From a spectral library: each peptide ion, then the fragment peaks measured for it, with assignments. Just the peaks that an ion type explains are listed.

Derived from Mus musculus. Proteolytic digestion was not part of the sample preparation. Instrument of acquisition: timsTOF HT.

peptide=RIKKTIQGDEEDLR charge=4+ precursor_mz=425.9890
270.191 12 b2
288.202 100 y2
305.211 13 b5-H2O++
398.286 15 b3
403.228 56 y3
463.301 11 b8++
512.301 34 b9-NH3++
514.258 19 y4-H2O
520.814 13 b9++
532.276 34 y4
576.818 16 b10-NH3++
585.342 50 b10++
627.431 11 b5
ID confidence: very high, 99%